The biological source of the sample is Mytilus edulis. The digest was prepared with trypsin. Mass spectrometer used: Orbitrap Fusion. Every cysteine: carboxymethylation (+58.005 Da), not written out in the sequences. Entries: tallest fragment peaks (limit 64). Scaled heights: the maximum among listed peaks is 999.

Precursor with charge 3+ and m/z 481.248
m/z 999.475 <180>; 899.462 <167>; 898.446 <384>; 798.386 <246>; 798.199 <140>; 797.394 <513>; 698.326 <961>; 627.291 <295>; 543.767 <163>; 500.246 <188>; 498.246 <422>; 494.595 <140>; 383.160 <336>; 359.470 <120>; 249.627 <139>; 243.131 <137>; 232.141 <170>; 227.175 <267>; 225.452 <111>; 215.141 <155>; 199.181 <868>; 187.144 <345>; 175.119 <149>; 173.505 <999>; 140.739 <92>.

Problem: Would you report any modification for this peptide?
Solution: Nope.

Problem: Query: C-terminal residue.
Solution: It is arginine (R).

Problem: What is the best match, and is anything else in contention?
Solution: LLESTTVAEHEGR
Confidence in the match: 99%

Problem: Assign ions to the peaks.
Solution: 698.33 = y6, 199.18 = a2, 797.39 = y7, 498.25 = y4, 898.45 = y8, 627.29 = y5, 227.18 = b2, 500.25 = y9^2, 999.48 = y9, 232.14 = y2, 543.77 = y10^2, 175.12 = y1, 249.63 = y4^2

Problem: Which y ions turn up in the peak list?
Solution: y1, y2, y4, y5, y6, y7, y8, y9 and y10.

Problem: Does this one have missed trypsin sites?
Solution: None.

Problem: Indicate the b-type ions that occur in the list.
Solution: b2.